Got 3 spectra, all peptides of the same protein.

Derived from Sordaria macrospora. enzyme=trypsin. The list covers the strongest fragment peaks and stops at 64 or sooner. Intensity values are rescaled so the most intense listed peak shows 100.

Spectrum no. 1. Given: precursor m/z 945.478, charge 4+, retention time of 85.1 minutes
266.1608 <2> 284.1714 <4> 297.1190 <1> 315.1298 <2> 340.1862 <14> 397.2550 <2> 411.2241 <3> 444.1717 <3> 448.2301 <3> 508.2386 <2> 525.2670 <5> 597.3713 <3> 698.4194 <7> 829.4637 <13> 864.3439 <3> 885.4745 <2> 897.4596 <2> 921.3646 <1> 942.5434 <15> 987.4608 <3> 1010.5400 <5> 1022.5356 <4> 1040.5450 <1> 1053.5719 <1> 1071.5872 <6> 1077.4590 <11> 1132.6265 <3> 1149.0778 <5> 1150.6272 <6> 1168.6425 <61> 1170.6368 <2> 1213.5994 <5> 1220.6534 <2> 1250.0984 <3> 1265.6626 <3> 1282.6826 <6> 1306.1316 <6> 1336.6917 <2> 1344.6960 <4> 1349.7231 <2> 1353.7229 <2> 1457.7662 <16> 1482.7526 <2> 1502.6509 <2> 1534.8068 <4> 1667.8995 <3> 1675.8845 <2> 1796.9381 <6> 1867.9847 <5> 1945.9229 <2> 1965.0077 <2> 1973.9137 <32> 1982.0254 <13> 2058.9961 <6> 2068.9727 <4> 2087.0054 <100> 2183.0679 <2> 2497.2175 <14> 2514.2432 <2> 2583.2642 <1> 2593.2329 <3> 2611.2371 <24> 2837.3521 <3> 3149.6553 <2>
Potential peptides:
#1 [Acetyl]-ASNEADPHGGVPAAADRPAFIPLEANPELMTSLLHK [confident, 99%]
Assigned peaks:
ion	m/z
y2	284.1714
y3	397.2550
y5	597.3713
y6	698.4194
y7	829.4637
y8	942.5434
y9	1071.5872
y10	1168.6425
y11	1282.6826
y12	1353.7229
y13	1482.7526
y30	3149.6553
b3	315.1298
b4	444.1717
b8	864.3439
b9	921.3646
b11	1077.4590
b16	1502.6509
b20	1973.9137
b20²⁺	987.4608
b21	2087.0054
b23²⁺	1149.0778
b24²⁺	1213.5994
b25	2497.2175
b26	2611.2371
b26²⁺	1306.1316
b28	2837.3521
y2-H2O	266.1608
y9-H2O	1053.5719
y10-H2O	1150.6272
y11-NH3	1265.6626
y12-NH3	1336.6917
y15-NH3	1675.8845
b3-H2O	297.1190
b21-H2O	2068.9727
b26-H2O	2593.2329
a20	1945.9229
a21	2058.9961
a26	2583.2642
PLE internal	340.1862
PLEA internal	411.2241
PHGGV internal	448.2301
PLEAN internal	525.2670

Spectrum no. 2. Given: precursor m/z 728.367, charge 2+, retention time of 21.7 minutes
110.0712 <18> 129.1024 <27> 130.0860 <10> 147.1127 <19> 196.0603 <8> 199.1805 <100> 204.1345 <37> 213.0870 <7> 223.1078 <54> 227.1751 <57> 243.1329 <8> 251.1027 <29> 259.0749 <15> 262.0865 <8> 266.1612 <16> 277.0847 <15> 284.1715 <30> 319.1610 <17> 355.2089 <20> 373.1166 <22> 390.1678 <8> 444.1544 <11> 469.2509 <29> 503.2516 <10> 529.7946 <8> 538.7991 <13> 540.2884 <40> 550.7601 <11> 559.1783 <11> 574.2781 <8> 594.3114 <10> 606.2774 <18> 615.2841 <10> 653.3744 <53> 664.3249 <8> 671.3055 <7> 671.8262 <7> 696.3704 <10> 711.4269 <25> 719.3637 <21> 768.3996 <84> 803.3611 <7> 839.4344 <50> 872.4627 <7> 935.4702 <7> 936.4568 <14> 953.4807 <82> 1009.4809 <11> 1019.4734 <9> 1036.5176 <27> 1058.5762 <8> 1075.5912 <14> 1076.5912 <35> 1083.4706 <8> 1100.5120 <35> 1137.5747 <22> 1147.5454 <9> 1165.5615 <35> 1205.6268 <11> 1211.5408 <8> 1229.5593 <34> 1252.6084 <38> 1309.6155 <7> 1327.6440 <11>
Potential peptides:
#1 LLEM[Oxidation]NADLANAHK [confident, 99%]
Assigned peaks:
ion	m/z
y1	147.1127
y2	284.1715
y3	355.2089
y4	469.2509
y5	540.2884
y6	653.3744
y7	768.3996
y8	839.4344
y9	953.4807
y10	1100.5120
y10²⁺	550.7601
y11	1229.5593
y11²⁺	615.2841
y12²⁺	671.8262
b2	227.1751
b4	503.2516
b7	803.3611
b12	1309.6155
y1-H2O	129.1024
y1-NH3	130.0860
y2-H2O	266.1612
y9-H2O	935.4702
y9-NH3	936.4568
y10-CH4SO	1036.5176
y11-CH4SO	1165.5615
y11-H2O	1211.5408
y11-H2O²⁺	606.2774
b6-NH3	671.3055
a2	199.1805
prec-CH4SO²⁺	696.3704
prec-H2O²⁺	719.3637
LE internal	243.1329
EM[Oxidation]-H2O internal	259.0749
M[Oxidation]N internal	262.0865
EM[Oxidation] internal	277.0847
LEM[Oxidation] internal	390.1678
Imm-H	110.0712

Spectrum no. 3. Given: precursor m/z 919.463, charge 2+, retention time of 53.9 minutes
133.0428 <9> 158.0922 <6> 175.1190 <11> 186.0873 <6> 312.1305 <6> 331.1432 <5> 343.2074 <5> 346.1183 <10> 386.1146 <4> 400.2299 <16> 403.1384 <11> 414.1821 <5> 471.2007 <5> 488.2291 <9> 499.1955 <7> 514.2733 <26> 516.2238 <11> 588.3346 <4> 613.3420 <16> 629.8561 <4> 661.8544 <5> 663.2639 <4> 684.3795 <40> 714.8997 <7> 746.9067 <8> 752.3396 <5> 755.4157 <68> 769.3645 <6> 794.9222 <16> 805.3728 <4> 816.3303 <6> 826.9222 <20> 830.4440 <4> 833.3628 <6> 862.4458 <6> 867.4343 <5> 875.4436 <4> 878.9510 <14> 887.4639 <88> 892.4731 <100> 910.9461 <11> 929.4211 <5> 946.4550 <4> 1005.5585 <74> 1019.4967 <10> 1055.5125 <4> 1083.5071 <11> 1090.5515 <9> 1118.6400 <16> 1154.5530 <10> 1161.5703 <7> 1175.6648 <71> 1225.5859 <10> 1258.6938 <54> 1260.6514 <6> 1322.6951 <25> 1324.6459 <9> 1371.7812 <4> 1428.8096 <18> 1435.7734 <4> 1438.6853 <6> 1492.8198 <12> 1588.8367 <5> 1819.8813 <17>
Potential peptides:
#1 NAC[Carbamidomethyl]GLM[Oxidation]GLLHAAVNGPAR [confident, 99%]
Assigned peaks:
ion	m/z
y1	175.1190
y3	343.2074
y4	400.2299
y5	514.2733
y6	613.3420
y7	684.3795
y8	755.4157
y9	892.4731
y10	1005.5585
y11	1118.6400
y12	1175.6648
y12²⁺	588.3346
y13	1322.6951
y13²⁺	661.8544
y14	1435.7734
y15	1492.8198
y15²⁺	746.9067
y16²⁺	826.9222
y17²⁺	862.4458
b2	186.0873
b3	346.1183
b4	403.1384
b5	516.2238
b6	663.2639
b8	833.3628
b9	946.4550
b10	1083.5071
b11	1154.5530
b12	1225.5859
b13	1324.6459
b14	1438.6853
y9-NH3	875.4436
y13-CH4SO	1258.6938
y13-CH4SO²⁺	629.8561
y14-CH4SO	1371.7812
y15-CH4SO	1428.8096
y16-CH4SO	1588.8367
y16-CH4SO²⁺	794.9222
y17-CH4SO²⁺	830.4440
b4-NH3	386.1146
b5-NH3	499.1955
b8-CH4SO	769.3645
b8-NH3	816.3303
b9-NH3	929.4211
b11-CH4SO	1090.5515
b13-CH4SO	1260.6514
a2	158.0922
a5	488.2291
a8	805.3728
a10	1055.5125
prec-CH4SO²⁺	887.4639
prec-NH3²⁺	910.9461
C[Carbamidomethyl]GL internal	331.1432
Imm-C(cam)	133.0428

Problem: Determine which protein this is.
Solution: Ubiquitin carboxyl-terminal hydrolase (SMACR_00977, A0A8S8ZP99).

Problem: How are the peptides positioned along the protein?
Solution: ASNEADPHGGVPAAADRPAFIPLEANPELMTSLLHK (2-37), NACGLMGLLHAAVNGPAR (110-127), LLEMNADLANAHK (154-166).

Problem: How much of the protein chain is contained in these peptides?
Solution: Sequence coverage is 26% (67 of 253 residues).